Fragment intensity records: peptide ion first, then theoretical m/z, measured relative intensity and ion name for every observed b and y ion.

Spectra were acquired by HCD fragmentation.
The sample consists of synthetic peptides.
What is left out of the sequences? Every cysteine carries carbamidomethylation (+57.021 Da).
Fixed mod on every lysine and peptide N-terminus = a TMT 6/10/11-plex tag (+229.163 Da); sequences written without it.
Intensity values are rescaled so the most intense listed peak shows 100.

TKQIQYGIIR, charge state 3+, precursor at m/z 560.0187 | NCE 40
• MZ:175.1190; ab:95; id:y1
• MZ:288.2030; ab:8; id:y2
• MZ:331.2179; ab:10; id:b1
• MZ:344.7415; ab:19; id:b2^2+
• MZ:401.2871; ab:3; id:y3
• MZ:408.7708; ab:55; id:b3^2+
• MZ:458.3085; ab:16; id:y4
• MZ:465.3128; ab:37; id:b4^2+
• MZ:529.3422; ab:68; id:b5^2+
• MZ:610.8738; ab:29; id:b6^2+
• MZ:621.3719; ab:23; id:y5
• MZ:639.3845; ab:100; id:b7^2+
• MZ:674.4191; ab:13; id:y9^2+
• MZ:688.4758; ab:2; id:b2
• MZ:695.9266; ab:14; id:b8^2+
• MZ:749.4304; ab:25; id:y6
• MZ:752.4686; ab:15; id:b9^2+
• MZ:816.5344; ab:6; id:b3
• MZ:862.5145; ab:15; id:y7
• MZ:929.6184; ab:4; id:b4
• MZ:990.5731; ab:14; id:y8
• MZ:1057.6770; ab:3; id:b5
• MZ:1220.7404; ab:2; id:b6
• MZ:1277.7618; ab:4; id:b7

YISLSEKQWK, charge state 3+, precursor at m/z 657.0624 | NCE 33
• MZ:376.2757; ab:50; id:y1
• MZ:393.2336; ab:50; id:b1
• MZ:524.3394; ab:50; id:y4^2+
• MZ:704.4160; ab:50; id:b8^2+
• MZ:732.4348; ab:100; id:y8^2+
• MZ:788.9768; ab:100; id:y9^2+

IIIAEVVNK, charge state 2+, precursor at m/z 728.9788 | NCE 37
• MZ:343.2543; ab:100; id:b1
• MZ:376.2757; ab:33; id:y1
• MZ:456.3383; ab:86; id:b2
• MZ:490.3187; ab:48; id:y2
• MZ:569.4224; ab:49; id:b3
• MZ:589.3871; ab:40; id:y3
• MZ:640.4595; ab:31; id:b4
• MZ:688.4555; ab:27; id:y4
• MZ:769.5021; ab:53; id:b5
• MZ:817.4981; ab:24; id:y5
• MZ:868.5705; ab:32; id:b6
• MZ:888.5352; ab:46; id:y6
• MZ:967.6389; ab:17; id:b7
• MZ:1001.6193; ab:35; id:y7
• MZ:1081.6819; ab:5; id:b8
• MZ:1114.7034; ab:35; id:y8

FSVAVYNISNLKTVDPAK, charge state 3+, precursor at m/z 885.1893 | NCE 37
• MZ:376.2757; ab:54; id:y1
• MZ:377.2386; ab:12; id:b1
• MZ:447.3128; ab:6; id:y2
• MZ:464.2707; ab:20; id:b2
• MZ:544.3656; ab:100; id:y3
• MZ:563.3391; ab:17; id:b3
• MZ:608.8869; ab:3; id:y7^2+
• MZ:634.3762; ab:43; id:b4
• MZ:659.3926; ab:11; id:y4
• MZ:665.4290; ab:3; id:y8^2+
• MZ:722.4504; ab:3; id:y9^2+
• MZ:733.4446; ab:28; id:b5
• MZ:758.4610; ab:3; id:y5
• MZ:765.9664; ab:7; id:y10^2+
• MZ:859.5087; ab:11; id:y6
• MZ:896.5079; ab:9; id:b6
• MZ:898.0295; ab:9; id:b12^2+
• MZ:948.5534; ab:7; id:b13^2+
• MZ:961.0616; ab:5; id:y13^2+
• MZ:998.0876; ab:3; id:b14^2+
• MZ:1010.5508; ab:16; id:b7
• MZ:1046.1144; ab:5; id:y15^2+
• MZ:1055.6011; ab:37; id:b15^2+
• MZ:1095.6486; ab:4; id:y16^2+
• MZ:1123.6349; ab:9; id:b8
• MZ:1139.6460; ab:6; id:b17^2+
• MZ:1210.6670; ab:5; id:b9
• MZ:1324.7098; ab:5; id:b10
• MZ:1437.7939; ab:4; id:b11

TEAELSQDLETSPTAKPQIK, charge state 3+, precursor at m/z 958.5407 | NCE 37
• MZ:331.2179; ab:9; id:b1
• MZ:376.2757; ab:46; id:y1
• MZ:460.2605; ab:20; id:b2
• MZ:489.3598; ab:11; id:y2
• MZ:531.2976; ab:9; id:b3
• MZ:536.3682; ab:8; id:y5^2+
• MZ:571.8867; ab:9; id:y6^2+
• MZ:617.4184; ab:4; id:y3
• MZ:660.3402; ab:41; id:b4
• MZ:670.9370; ab:29; id:y8^2+
• MZ:714.4711; ab:100; id:y4
• MZ:764.9768; ab:9; id:y10^2+
• MZ:773.4243; ab:33; id:b5
• MZ:829.4981; ab:3; id:y11^2+
• MZ:860.4563; ab:19; id:b6
• MZ:886.0401; ab:12; id:y12^2+
• MZ:988.5148; ab:8; id:b7
• MZ:1007.5829; ab:2; id:y14^2+
• MZ:1051.0989; ab:4; id:y15^2+
• MZ:1080.5754; ab:15; id:b16^2+
• MZ:1103.5417; ab:36; id:b8
• MZ:1107.6409; ab:2; id:y16^2+
• MZ:1142.7661; ab:3; id:y6
• MZ:1193.1311; ab:4; id:b18^2+
• MZ:1207.6808; ab:2; id:y18^2+
• MZ:1216.6259; ab:11; id:b9
• MZ:1243.8138; ab:2; id:y7
• MZ:1249.6731; ab:3; id:b19^2+
• MZ:1340.8666; ab:15; id:y8
• MZ:1345.6685; ab:12; id:b10
• MZ:1427.8987; ab:3; id:y9
• MZ:1528.9463; ab:5; id:y10
• MZ:1533.7482; ab:4; id:b12

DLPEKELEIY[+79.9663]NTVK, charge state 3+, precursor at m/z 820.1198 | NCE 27
• MZ:345.1971; ab:37; id:b1
• MZ:376.2757; ab:72; id:y1
• MZ:458.2812; ab:35; id:b2
• MZ:475.3441; ab:18; id:y2
• MZ:521.3209; ab:18; id:b5^2+
• MZ:576.3918; ab:17; id:y3
• MZ:585.8422; ab:55; id:b6^2+
• MZ:642.3842; ab:74; id:b7^2+
• MZ:684.3766; ab:12; id:b4
• MZ:690.4348; ab:13; id:y4
• MZ:706.9055; ab:100; id:b8^2+
• MZ:763.4475; ab:84; id:b9^2+
• MZ:884.9623; ab:25; id:b10^2+
• MZ:887.9915; ab:26; id:y10^2+
• MZ:933.4644; ab:27; id:y5
• MZ:941.9838; ab:18; id:b11^2+
• MZ:992.5077; ab:13; id:b12^2+
• MZ:1001.0391; ab:49; id:y12^2+
• MZ:1042.0419; ab:8; id:b13^2+
• MZ:1046.5485; ab:27; id:y6
• MZ:1057.5812; ab:35; id:y13^2+
• MZ:1288.6752; ab:12; id:y8

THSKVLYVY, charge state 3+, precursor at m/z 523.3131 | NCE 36
• MZ:182.0812; ab:19; id:y1
• MZ:234.6420; ab:7; id:b2^2+
• MZ:278.1581; ab:12; id:b3^2+
• MZ:281.1496; ab:6; id:y2
• MZ:331.2179; ab:3; id:b1
• MZ:456.7870; ab:45; id:b4^2+
• MZ:468.2768; ab:7; id:b2
• MZ:506.3212; ab:69; id:b5^2+
• MZ:562.8632; ab:100; id:b6^2+
• MZ:644.3949; ab:54; id:b7^2+
• MZ:693.9291; ab:3; id:b8^2+

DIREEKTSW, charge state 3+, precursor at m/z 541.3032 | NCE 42
• MZ:205.0972; ab:19; id:y1
• MZ:292.1292; ab:10; id:y2
• MZ:307.6948; ab:8; id:b3^2+
• MZ:345.1971; ab:100; id:b1
• MZ:372.2161; ab:3; id:b4^2+
• MZ:436.7374; ab:9; id:b5^2+
• MZ:458.2812; ab:24; id:b2
• MZ:582.8141; ab:3; id:y7^2+
• MZ:614.3823; ab:2; id:b3
• MZ:615.3663; ab:2; id:b6^2+
• MZ:639.3562; ab:78; id:y8^2+
• MZ:743.4249; ab:2; id:b4
• MZ:750.4348; ab:8; id:y4
• MZ:872.4675; ab:11; id:b5
• MZ:879.4774; ab:5; id:y5
• MZ:1008.5200; ab:6; id:y6

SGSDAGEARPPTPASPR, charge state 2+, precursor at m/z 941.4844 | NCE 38
• MZ:175.1190; ab:11; id:y1
• MZ:272.1717; ab:14; id:y2
• MZ:317.2022; ab:8; id:b1
• MZ:359.2037; ab:3; id:y3
• MZ:374.2237; ab:4; id:b2
• MZ:411.7271; ab:4; id:y8^2+
• MZ:430.2408; ab:1; id:y4
• MZ:461.2557; ab:5; id:b3
• MZ:489.7776; ab:2; id:y9^2+
• MZ:525.2961; ab:17; id:y10^2+
• MZ:527.2936; ab:11; id:y5
• MZ:530.7646; ab:2; id:b9^2+
• MZ:576.2827; ab:55; id:b4
• MZ:618.3282; ab:4; id:y12^2+
• MZ:647.3198; ab:7; id:b5
• MZ:653.8467; ab:100; id:y13^2+
• MZ:678.3412; ab:3; id:b12^2+
• MZ:704.3412; ab:5; id:b6
• MZ:711.3602; ab:3; id:y14^2+
• MZ:725.3940; ab:2; id:y7
• MZ:754.8762; ab:2; id:y15^2+
• MZ:783.3870; ab:6; id:y16^2+
• MZ:805.9022; ab:8; id:b15^2+
• MZ:822.4468; ab:69; id:y8
• MZ:833.3839; ab:26; id:b7
• MZ:854.4286; ab:9; id:b16^2+
• MZ:904.4210; ab:8; id:b8
• MZ:1049.5851; ab:10; id:y10
• MZ:1060.5221; ab:22; id:b9
• MZ:1306.6863; ab:11; id:y13
• MZ:1523.7651; ab:2; id:b14
• MZ:1610.7971; ab:3; id:b15

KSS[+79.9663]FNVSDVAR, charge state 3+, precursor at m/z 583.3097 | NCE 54
• MZ:173.1159; ab:1; id:y3^2+
• MZ:175.1190; ab:100; id:y1
• MZ:246.1561; ab:12; id:y2
• MZ:294.2177; ab:8; id:b1^2+
• MZ:337.7337; ab:7; id:b2^2+
• MZ:345.2245; ab:52; id:y3
• MZ:460.2514; ab:4; id:y4
• MZ:547.2834; ab:6; id:y5
• MZ:587.4281; ab:4; id:b1
• MZ:646.3519; ab:2; id:y6

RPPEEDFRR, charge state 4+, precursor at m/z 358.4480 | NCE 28
• MZ:175.1190; ab:7; id:y1
• MZ:193.6393; ab:1; id:b1^2+
• MZ:239.6479; ab:100; id:y3^2+
• MZ:297.1613; ab:1; id:y4^2+
• MZ:355.2133; ab:3; id:b4^2+
• MZ:361.6826; ab:2; id:y5^2+
• MZ:419.5577; ab:1; id:b8^3+
• MZ:419.7346; ab:6; id:b5^2+
• MZ:474.7303; ab:3; id:y7^2+
• MZ:477.2481; ab:76; id:b6^2+
• MZ:523.2567; ab:1; id:y8^2+

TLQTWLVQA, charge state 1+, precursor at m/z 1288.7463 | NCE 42
• MZ:331.2179; ab:93; id:b1
• MZ:444.3019; ab:64; id:b2
• MZ:572.3605; ab:100; id:b3
• MZ:673.4082; ab:56; id:b4
• MZ:859.4875; ab:15; id:b5
• MZ:972.5716; ab:4; id:b6